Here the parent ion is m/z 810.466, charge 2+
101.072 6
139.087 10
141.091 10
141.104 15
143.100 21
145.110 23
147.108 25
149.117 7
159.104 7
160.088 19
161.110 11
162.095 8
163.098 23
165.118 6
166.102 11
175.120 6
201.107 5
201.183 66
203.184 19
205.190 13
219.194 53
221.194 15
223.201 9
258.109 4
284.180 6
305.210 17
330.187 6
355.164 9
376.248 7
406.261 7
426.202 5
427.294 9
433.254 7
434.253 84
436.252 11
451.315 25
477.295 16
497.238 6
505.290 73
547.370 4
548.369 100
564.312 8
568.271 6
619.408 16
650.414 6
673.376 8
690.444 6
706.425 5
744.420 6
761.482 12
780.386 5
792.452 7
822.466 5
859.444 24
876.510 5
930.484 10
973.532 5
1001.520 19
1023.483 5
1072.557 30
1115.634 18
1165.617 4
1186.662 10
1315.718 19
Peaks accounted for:
  451.315 y1
  548.369 y2
  619.408 y3
  690.444 y4
  761.482 y5
  876.510 y6
  1115.634 y9
  1186.662 y10
  434.253 b1
  505.290 b2
  673.376 b4
  744.420 b5
  859.444 b6
  930.484 b7
  1001.520 b8
  1072.557 b9
  406.261 a1
  477.295 a2
  258.109 int AAD
  497.238 int PAADAA
  305.210 cleaved tag
Top candidate: [iTRAQ8plex]-EAPAADAAAPK[iTRAQ8plex] - 99%
Modified residues: an iTRAQ 8-plex tag on the N-terminus and an iTRAQ 8-plex tag on K11
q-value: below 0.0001
Species: Acanthochromis polyacanthus

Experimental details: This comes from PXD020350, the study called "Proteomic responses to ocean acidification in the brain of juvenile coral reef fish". The sample derives from Acanthochromis polyacanthus. Experimental condition: material: whole brain; time: juvenile, 5 weeks old; extract: protein, tryptic peptides, SCX fractionated; mixed channels: control and elevated CO2 (short-term, long-term, inter-generational) for sensitive and tolerant parental phenotypes. enzyme=trypsin. Mass spectrometer used: Q Exactive HF.